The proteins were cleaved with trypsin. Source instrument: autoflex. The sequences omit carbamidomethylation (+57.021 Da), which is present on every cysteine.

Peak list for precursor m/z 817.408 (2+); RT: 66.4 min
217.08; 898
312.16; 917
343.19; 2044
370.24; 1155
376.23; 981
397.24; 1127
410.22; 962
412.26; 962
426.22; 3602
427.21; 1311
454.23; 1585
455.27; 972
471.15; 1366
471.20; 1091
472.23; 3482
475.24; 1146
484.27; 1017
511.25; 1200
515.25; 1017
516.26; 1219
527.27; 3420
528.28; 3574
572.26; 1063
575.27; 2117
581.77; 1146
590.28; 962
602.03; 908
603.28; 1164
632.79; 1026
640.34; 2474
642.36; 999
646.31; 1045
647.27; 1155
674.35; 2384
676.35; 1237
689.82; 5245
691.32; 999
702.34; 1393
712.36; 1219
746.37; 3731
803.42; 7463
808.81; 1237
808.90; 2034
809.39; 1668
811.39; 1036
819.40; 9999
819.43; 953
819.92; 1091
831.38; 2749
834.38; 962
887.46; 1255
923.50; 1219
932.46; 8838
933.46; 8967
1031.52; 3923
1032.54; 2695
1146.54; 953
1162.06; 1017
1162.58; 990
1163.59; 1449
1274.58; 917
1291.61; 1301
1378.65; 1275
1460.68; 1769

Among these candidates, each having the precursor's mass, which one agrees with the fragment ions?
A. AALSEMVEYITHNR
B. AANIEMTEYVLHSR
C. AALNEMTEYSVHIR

A, peptide AALSEMVEYITHNR. Counting the matched b and y ions gives 18 for A, 2 for B and 4 for C.

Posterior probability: 99%
Peak assignments:
- 426.22: y3 +HNR
- 527.27: y4 +T
- 640.34: y5 +I
- 803.42: y6 +Y
- 932.46: y7 +E
- 1031.52: y8 +V
- 516.26: y8^2
- 1162.58: y9 +M
- 581.77: y9^2
- 1291.61: y10 +E
- 646.31: y10^2
- 1378.65: y11 +S
- 689.82: y11^2
- 746.37: y12^2 +L
- 343.19: b4
- 472.23: b5 +E
- 603.28: b6 +M
- 702.34: b7 +V
- 831.38: b8 +E
- 1274.58: y10-NH3
- 454.23: b5-H2O
- 674.35: a7
- 808.90: precursor-NH3^2
- 217.08: internal-SE
- 933.46: y7 13C